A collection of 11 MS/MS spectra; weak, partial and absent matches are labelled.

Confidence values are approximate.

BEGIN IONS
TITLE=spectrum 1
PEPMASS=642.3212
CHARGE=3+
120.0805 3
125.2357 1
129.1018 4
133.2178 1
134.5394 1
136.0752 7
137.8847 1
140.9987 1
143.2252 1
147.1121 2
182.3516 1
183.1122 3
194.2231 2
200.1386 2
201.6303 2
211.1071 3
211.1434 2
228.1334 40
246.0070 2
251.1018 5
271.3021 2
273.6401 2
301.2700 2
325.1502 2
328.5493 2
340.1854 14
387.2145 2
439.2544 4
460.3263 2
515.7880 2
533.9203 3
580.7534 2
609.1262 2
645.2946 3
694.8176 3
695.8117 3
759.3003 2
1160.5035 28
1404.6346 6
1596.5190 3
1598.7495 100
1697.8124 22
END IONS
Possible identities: {"LNVPLEVPTSDEVEAYK with a sodium ion in place of a proton (+21.982 Da) (unlocalised)": "low"}
Assigned peaks: 147.11 y1; 1160.50 y10; 580.75 y10^2; 1598.75 y14; 1697.81 y15; 228.13 b2; 129.10 y1-18; 211.11 b2-17; 200.14 a2; 211.14 internal PL; 340.19 internal PLE; 439.25 internal VPLE; 136.08 imm Y

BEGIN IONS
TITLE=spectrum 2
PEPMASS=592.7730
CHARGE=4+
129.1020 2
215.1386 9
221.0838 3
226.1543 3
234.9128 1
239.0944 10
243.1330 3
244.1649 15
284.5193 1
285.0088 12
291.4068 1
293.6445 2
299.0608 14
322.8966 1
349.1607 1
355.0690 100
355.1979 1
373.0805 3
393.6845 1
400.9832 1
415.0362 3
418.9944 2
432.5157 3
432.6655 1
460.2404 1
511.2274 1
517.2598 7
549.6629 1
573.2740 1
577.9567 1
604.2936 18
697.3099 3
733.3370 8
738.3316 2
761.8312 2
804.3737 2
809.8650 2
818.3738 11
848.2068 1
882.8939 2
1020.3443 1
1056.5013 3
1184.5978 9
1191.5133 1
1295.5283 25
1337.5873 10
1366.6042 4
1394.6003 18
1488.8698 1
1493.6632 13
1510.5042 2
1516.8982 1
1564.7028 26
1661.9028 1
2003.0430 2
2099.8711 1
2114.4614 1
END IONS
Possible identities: {"LESVDTSAVEPEVVAAESGSEPK and a calcium ion in place of two protons (+37.947 Da), position not fixed by the fragments": "fairly high"}
Assigned peaks: 244.16 y2; 460.24 y4; 517.26 y5; 604.29 y6; 733.34 y7; 804.37 y8; 1337.59 y13; 243.13 b2; 1295.53 b12; 1394.60 b13; 1493.66 b14; 1564.70 b15; 129.10 y1-18; 226.15 y2-18; 355.20 y3-18; 293.64 y6-18^2; 393.68 y8-18^2; 809.87 y16-18^2; 215.14 a2; 1366.60 a13

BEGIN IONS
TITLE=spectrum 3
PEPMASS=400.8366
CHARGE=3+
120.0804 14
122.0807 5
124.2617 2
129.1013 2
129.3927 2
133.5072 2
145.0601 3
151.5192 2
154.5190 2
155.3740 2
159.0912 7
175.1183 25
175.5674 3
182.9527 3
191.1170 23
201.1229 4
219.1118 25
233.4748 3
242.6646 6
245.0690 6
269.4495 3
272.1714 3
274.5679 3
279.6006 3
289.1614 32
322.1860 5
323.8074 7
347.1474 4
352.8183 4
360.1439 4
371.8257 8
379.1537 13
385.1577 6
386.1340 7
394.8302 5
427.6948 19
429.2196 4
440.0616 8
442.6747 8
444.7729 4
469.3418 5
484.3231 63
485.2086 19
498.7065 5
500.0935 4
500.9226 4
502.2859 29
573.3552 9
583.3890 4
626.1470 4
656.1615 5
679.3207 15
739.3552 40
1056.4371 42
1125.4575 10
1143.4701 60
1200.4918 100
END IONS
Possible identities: {"GSSDDWLIGGR with a calcium ion in place of two protons (+37.947 Da); the site is not settled": "fairly high"}
Assigned peaks: 175.12 y1; 289.16 y3; 427.69 y7^2; 485.21 y8^2; 323.81 y8^3; 1056.44 y9; 352.82 y9^3; 1143.47 y10; 145.06 b2; 500.09 b5; 1125.46 y10-18; 394.83 precursor-18^3; 1200.49 precursor; 159.09 imm W

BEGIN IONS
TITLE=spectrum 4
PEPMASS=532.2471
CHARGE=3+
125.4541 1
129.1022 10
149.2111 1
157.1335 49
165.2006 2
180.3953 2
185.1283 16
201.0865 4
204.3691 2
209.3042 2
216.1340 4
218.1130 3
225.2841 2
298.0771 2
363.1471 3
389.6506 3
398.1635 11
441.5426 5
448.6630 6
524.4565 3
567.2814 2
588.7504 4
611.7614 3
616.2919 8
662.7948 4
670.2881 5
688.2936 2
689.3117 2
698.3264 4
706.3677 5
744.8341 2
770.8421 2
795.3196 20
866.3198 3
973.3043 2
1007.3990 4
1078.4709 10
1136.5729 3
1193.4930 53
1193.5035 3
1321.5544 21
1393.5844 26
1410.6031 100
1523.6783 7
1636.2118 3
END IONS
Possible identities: {"ALSTSKPDPVVEDQA with a calcium ion in place of two protons (+37.947 Da) (unlocalised)": "low"}
Assigned peaks: 218.11 y2; 795.32 y7; 1007.40 y9; 611.76 y11^2; 1410.60 y13; 1523.68 y14; 185.13 b2; 689.31 b13^2; 201.09 y2-17; 1393.58 y13-17; 744.83 b14-17^2; 157.13 a2; 216.13 internal SK

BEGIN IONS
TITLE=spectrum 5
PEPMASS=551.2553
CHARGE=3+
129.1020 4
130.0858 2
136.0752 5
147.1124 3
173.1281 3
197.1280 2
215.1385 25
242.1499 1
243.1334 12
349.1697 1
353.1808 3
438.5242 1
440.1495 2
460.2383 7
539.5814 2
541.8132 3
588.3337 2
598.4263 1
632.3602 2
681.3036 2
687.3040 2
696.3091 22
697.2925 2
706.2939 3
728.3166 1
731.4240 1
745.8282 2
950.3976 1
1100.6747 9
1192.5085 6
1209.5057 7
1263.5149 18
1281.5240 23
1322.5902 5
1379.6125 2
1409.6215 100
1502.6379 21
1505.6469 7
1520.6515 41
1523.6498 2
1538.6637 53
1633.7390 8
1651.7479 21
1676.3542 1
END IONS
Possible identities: {"LESIYGSFEKPSEK, carrying a calcium ion in place of two protons (+37.947 Da) at an undetermined site": "fairly high"}
Assigned peaks: 147.11 y1; 460.24 y4; 588.33 y5; 1209.51 y10; 1322.59 y11; 1409.62 y12; 1538.66 y13; 243.13 b2; 1192.51 b10; 1505.65 b13; 129.10 y1-18; 130.09 y1-17; 696.31 y12-18^2; 1520.65 y13-18; 215.14 a2; 1651.75 precursor; 136.08 imm Y

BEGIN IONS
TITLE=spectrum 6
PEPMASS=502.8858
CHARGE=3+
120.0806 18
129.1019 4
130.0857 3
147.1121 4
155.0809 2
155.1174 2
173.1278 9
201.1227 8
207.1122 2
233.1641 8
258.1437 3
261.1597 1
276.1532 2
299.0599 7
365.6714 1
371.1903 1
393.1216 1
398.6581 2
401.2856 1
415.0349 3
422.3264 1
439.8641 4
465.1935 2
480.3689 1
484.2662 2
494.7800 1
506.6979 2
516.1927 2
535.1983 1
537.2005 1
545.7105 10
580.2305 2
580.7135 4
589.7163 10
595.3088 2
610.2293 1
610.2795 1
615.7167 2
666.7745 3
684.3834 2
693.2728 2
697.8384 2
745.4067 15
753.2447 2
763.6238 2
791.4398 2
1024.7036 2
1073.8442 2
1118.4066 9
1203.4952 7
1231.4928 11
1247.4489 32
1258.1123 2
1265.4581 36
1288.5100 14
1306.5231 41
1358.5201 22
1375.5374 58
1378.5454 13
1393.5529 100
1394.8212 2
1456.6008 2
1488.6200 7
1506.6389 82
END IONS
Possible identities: {"LSFFSEPQQEEK, carrying a calcium ion in place of two protons (+37.947 Da) at an undetermined site": "fairly high"}
Protein's organism: Arabidopsis thaliana
Assigned peaks: 147.11 y1; 276.15 y2; 398.66 y6^2; 506.70 y8^2; 580.23 y9^2; 1306.52 y10; 1393.55 y11; 201.12 b2; 1231.49 b10; 129.10 y1-18; 130.09 y1-17; 258.14 y2-18; 1288.51 y10-18; 1375.54 y11-18; 173.13 a2; 1203.50 a10; 1506.64 precursor; 120.08 imm F

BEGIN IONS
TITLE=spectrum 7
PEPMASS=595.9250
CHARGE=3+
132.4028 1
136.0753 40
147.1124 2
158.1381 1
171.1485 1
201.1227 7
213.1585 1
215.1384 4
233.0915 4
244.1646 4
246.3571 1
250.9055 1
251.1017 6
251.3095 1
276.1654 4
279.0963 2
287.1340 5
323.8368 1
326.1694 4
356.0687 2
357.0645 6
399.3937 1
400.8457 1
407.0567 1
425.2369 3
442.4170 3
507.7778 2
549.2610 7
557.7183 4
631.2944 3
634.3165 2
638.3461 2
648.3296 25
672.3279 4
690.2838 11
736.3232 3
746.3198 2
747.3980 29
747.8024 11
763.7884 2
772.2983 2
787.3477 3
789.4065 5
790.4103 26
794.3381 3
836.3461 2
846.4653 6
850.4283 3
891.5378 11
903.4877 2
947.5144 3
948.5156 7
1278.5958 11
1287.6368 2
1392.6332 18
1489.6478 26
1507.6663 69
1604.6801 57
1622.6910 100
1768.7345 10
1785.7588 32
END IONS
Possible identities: unassigned

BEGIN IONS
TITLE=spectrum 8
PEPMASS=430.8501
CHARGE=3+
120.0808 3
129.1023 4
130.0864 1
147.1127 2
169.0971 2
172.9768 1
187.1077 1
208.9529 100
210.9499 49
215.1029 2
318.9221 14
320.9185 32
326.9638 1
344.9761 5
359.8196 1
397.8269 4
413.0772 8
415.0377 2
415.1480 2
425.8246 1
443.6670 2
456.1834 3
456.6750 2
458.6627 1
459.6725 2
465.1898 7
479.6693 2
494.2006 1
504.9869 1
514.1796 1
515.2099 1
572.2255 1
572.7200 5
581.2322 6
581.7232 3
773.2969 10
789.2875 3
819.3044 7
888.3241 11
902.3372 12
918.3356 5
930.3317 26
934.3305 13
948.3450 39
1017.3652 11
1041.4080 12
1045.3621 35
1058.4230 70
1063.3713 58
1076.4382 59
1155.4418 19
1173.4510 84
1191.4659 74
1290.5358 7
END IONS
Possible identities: none found

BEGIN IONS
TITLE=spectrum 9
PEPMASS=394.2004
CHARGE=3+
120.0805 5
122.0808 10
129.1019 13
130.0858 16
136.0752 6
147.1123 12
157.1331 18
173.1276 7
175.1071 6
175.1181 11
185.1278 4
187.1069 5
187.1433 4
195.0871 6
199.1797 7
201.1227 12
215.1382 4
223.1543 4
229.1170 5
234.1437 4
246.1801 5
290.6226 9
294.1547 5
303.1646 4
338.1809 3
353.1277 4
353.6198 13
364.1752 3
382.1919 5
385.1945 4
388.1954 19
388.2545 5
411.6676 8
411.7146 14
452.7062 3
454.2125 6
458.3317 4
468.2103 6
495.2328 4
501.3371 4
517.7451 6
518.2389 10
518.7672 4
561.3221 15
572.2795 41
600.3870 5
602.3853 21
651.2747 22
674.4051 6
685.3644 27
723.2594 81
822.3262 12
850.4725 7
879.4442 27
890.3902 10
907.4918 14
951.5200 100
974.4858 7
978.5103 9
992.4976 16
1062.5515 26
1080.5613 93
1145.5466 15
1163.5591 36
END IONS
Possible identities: {"QLQAEDVIVK + a calcium ion in place of two protons (+37.947 Da) (site open)": "very low"}
Assigned peaks: 147.11 y1; 246.18 y2; 458.33 y4; 723.26 b6; 822.33 b7; 129.10 y1-18; 130.09 y1-17; 388.20 precursor-18^3

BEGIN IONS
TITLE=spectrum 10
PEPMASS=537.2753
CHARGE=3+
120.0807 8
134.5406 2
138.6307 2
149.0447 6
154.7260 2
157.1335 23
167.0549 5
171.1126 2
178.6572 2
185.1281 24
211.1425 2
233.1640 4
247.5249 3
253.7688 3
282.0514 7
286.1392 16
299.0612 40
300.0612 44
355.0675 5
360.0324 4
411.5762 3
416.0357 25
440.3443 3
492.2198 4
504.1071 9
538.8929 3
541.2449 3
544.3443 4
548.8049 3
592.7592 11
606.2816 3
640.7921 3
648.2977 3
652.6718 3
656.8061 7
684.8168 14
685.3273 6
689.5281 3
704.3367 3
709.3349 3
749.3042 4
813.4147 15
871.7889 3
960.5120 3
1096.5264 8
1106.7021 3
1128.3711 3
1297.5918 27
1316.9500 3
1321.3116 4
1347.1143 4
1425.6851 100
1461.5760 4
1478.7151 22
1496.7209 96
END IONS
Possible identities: unidentified

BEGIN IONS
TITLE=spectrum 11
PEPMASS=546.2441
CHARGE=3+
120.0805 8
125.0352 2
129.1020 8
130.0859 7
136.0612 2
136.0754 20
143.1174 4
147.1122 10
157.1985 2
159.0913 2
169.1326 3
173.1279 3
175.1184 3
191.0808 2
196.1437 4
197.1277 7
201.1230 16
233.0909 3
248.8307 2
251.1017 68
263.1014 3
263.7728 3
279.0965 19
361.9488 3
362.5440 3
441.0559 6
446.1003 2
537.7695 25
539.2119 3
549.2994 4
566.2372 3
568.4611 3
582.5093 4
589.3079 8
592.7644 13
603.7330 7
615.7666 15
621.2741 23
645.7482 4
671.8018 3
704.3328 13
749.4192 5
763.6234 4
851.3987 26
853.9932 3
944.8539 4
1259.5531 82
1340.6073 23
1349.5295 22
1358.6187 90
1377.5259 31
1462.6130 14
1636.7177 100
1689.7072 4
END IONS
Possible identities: unassigned

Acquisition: The sample derives from Arabidopsis thaliana. Digestion of the proteins employed trypsin. The instrument was Q Exactive. These are deconvoluted peaks, so an ion of higher charge, the precursor included, can appear at its 1+ m/z.